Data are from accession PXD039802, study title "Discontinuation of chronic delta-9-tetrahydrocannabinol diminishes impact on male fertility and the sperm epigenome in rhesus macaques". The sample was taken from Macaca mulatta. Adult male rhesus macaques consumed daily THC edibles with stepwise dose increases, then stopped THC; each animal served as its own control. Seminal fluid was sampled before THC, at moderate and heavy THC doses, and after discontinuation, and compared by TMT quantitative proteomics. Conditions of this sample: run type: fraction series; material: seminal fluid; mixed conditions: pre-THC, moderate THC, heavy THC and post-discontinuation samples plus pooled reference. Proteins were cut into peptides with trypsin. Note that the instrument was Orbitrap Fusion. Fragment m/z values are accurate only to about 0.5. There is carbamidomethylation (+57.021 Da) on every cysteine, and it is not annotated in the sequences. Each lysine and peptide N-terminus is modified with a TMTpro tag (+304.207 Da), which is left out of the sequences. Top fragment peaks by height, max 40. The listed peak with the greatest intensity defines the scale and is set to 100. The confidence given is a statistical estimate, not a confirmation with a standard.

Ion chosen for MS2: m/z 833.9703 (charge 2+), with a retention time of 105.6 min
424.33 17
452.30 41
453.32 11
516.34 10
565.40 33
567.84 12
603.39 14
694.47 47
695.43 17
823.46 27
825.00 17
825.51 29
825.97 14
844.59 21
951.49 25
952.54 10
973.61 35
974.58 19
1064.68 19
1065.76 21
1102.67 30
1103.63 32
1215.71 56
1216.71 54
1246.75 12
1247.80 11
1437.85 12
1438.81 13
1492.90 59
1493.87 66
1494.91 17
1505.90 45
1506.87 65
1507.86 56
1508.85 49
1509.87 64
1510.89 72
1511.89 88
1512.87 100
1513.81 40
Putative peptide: FIEEQLSLLDR
Match probability: 0.99
Modifications: only the fixed ones
Molecular formula: C69[13C]7H124N16[15N]2O23
Monoisotopic mass: 1665.9262 Da
Share of listed intensity explained: 47%
Backbone bonds with an ion: 8 of 10
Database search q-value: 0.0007
Order taken from the database: L8-D10
Fragment assignments: 516.34 y4; 603.39 y5 +S; 844.59 y7 +QL; 973.61 y8 +E; 1102.67 y9 +E; 1215.71 y10 +I; 452.30 b1 +F; 565.40 b2 +I; 694.47 b3 +E; 823.46 b4 +E; 951.49 b5 +Q; 1064.68 b6 +L; 1492.90 b10; 1246.75 b8-H2O; 424.33 a1; 825.00 precursor-H2O^2; 453.32 b1 iso1; 695.43 b3 iso1; 952.54 b5 iso1; 974.58 y8 iso1; 1216.71 y10 iso1; 1247.80 b8-H2O iso1; 1493.87 b10 iso1